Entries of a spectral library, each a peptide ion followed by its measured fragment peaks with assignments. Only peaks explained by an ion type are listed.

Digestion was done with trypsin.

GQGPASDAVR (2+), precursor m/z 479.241
(127.087,201) <internal GP-CO>
(141.102,80) <internal PA-CO>
(155.082,184) <internal GP>
(158.091,89) <a2+>
(169.060,449) <b2-NH3+>
(169.097,105) <internal PA>
(175.119,413) <y1+>
(186.087,344) <b2+>
(243.107,78) <b3+>
(345.223,360) <y3+>
(358.189,176) <y7++>
(386.698,102) <y8++>
(460.253,187) <y4+>
(547.284,514) <y5+>
(618.319,349) <y6+>
(715.370,356) <y7+>
(772.393,1000) <y8+>
Conf.: 99%

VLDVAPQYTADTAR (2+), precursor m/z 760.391
(136.076,47) <Y immonium>
(143.117,29) <internal VA-CO>
(171.113,97) <internal VA>
(175.119,107) <y1+>
(185.165,231) <a2+>
(187.108,114) <internal DV-CO>
(213.159,142) <b2+>
(215.103,96) <internal DV>
(226.119,148) <internal PQ>
(229.117,45) <internal LD>
(286.140,131) <internal DVA>
(328.187,571) <b3+>
(347.204,181) <y3+>
(389.181,37) <internal PQY>
(503.239,44) <y9-NH3++>
(511.749,99) <y9++>
(533.272,40) <y5+>
(634.315,64) <y6+>
(797.378,148) <y7+>
(908.409,28) <y8-NH3+>
(925.432,56) <y8+>
(1022.489,1000) <y9+>
(1093.526,262) <y10+>
(1192.591,45) <y11+>
(1193.591,50) <y11+ 13C>
(1307.629,123) <y12+>
Conf.: 99%

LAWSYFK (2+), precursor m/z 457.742
(120.081,267) <F immonium>
(129.102,214) <y1-H2O+>
(130.086,174) <y1-NH3+>
(136.076,326) <Y immonium>
(147.113,275) <y1+>
(157.134,1000) <a2+>
(159.092,630) <W immonium>
(185.129,219) <b2+>
(223.108,86) <internal SY-CO>
(251.103,197) <internal SY>
(256.109,134) <internal WS-H2O>
(258.124,121) <internal AW>
(274.120,130) <internal WS>
(276.171,96) <y2-H2O+>
(294.181,685) <y2+>
(327.146,102) <internal AWS-H2O>
(345.157,133) <internal AWS>
(419.168,293) <internal WSY-H2O>
(437.182,118) <internal WSY>
(544.278,522) <y4+>
(730.355,359) <y5+>
(801.387,296) <y6+>
Conf.: 99%

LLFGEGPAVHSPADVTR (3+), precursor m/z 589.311
(120.081,1000) <F immonium>
(141.102,72) <internal PA-CO>
(169.097,76) <internal PA>
(171.113,92) <internal AV>
(175.119,246) <y1+>
(199.181,454) <a2+>
(226.119,81) <internal GPA>
(227.175,153) <b2+>
(325.187,61) <internal GPAV>
(375.235,124) <y3+>
(472.250,62) <y4-H2O+>
(575.304,72) <y11++>
(603.815,99) <y12++>
(658.351,192) <y6+>
(696.847,85) <y14++>
(745.382,222) <y7+>
(770.383,106) <y15++>
(882.444,315) <y8+>
(981.509,67) <y9+>
Conf.: 99%

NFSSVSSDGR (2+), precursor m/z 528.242
(120.081,605) <F immonium>
(158.093,64) <y1-NH3+>
(175.119,250) <y1+>
(232.140,688) <y2+>
(234.123,1000) <a2+>
(245.092,135) <b2-NH3+>
(262.118,318) <b2+>
(331.141,82) <b3-H2O+>
(434.200,62) <y4+>
(504.207,45) <y5-NH3+>
(521.231,440) <y5+>
(620.301,161) <y6+>
(707.330,333) <y7+>
(776.353,61) <y8-H2O+>
(794.363,990) <y8+>
Conf.: 99%